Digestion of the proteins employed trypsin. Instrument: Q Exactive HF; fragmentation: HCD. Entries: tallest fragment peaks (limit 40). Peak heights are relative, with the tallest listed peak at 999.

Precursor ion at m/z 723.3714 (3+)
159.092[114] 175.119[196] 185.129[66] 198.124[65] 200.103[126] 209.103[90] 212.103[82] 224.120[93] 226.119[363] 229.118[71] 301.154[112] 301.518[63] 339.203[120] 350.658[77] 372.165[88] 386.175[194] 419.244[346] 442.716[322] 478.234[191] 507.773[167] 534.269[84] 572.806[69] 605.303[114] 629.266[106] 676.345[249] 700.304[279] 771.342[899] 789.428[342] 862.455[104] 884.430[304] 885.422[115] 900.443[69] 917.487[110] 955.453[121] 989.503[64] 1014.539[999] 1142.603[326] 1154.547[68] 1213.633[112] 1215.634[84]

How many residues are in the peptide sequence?
22 residues long.

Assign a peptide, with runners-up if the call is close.
AHYADAAALAAGAPQLAADMLR
ID confidence: 99%

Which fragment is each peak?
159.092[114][none] 175.119[196][y1+] 185.129[66][int AL] 198.124[65][int PQ-CO] 200.103[126][int AAG] 209.103[90][b2+] 212.103[82][none] 224.120[93][none] 226.119[363][int PQ] 229.118[71][none] 301.154[112][none] 301.518[63][none] 339.203[120][int PQL] 350.658[77][b7++] 372.165[88][b3+] 386.175[194][b8++] 419.244[346][y3+] 442.716[322][b9++] 478.234[191][b10++] 507.773[167][y9++] 534.269[84][y4+] 572.806[69][none] 605.303[114][y5+] 629.266[106][b6+] 676.345[249][y6+] 700.304[279][b7+] 771.342[899][b8+] 789.428[342][y7+] 862.455[104][none] 884.430[304][b9+] 885.422[115][none] 900.443[69][none] 917.487[110][y8+] 955.453[121][b10+] 989.503[64][none] 1014.539[999][y9+] 1142.603[326][y11+] 1154.547[68][b13+] 1213.633[112][y12+] 1215.634[84][none]

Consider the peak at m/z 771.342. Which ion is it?
What appears at m/z 771.342 is b8+, namely the first 8 residues (AHYADAAA), charge 1+.